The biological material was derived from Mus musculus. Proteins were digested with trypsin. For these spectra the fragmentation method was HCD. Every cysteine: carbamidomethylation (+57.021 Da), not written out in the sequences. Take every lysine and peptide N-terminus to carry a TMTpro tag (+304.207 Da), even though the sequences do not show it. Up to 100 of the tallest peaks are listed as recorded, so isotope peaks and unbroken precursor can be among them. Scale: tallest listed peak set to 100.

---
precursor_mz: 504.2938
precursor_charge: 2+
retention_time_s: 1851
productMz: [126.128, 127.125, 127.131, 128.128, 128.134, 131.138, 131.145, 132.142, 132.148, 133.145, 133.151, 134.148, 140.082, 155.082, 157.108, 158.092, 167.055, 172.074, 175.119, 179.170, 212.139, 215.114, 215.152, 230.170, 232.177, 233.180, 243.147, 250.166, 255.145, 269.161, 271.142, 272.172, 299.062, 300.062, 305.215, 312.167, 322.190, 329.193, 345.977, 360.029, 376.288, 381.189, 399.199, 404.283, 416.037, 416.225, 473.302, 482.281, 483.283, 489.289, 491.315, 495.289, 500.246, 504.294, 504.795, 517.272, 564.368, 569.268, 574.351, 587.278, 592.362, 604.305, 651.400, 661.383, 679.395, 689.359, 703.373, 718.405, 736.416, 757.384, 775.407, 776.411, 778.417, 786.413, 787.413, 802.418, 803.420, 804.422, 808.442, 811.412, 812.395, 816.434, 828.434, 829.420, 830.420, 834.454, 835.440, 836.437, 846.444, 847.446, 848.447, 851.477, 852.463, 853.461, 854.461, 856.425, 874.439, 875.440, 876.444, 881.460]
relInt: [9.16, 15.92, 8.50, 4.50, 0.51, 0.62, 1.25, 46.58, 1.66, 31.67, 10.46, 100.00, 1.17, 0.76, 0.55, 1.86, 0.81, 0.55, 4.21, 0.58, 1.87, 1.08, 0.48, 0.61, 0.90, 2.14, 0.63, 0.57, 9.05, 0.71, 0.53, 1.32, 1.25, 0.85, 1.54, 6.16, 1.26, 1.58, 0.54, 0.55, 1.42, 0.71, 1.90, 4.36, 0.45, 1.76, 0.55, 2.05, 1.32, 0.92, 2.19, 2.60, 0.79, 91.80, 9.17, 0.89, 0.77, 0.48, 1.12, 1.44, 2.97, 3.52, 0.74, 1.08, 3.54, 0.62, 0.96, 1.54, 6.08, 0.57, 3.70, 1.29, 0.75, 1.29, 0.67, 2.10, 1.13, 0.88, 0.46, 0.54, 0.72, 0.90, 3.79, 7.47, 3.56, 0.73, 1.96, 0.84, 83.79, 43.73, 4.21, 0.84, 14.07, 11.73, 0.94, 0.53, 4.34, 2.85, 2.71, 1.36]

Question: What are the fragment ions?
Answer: 126.128 (reporter ion); 127.125 (reporter ion); 127.131 (reporter ion); 128.128 (reporter ion); 128.134 (reporter ion); 131.138 (reporter ion); 131.145 (reporter ion); 132.142 (reporter ion); 132.148 (reporter ion); 133.145 (reporter ion); 133.151 (reporter ion); 134.148 (reporter ion); 157.108 (y1-H2O); 158.092 (y1-NH3); 175.119 (y1); 255.145 (y2-NH3); 272.172 (y2); 305.215 (tag ion); 312.167 (y3-NH3); 329.193 (y3); 376.288 (a1); 399.199 (y4-NH3); 404.283 (b1); 416.225 (y4); 473.302 (b2-H2O); 491.315 (b2); 495.289 (prec-H2O 2+); 500.246 (y5-NH3); 504.294 (prec 2+); 504.795 (prec 2+ iso1); 517.272 (y5); 564.368 (a3); 574.351 (b3-H2O); 587.278 (y6-NH3); 592.362 (b3); 604.305 (y6); 651.400 (a4); 661.383 (b4-H2O); 679.395 (b4); 718.405 (b5-H2O); 736.416 (b5)

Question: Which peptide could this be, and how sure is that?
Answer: VSTSGPR
Reliability: 99%
Also possible: none found

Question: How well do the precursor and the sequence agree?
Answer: From the calculated m/z, 504.2939, an error of -0.2 ppm follows.

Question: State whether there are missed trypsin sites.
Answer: No.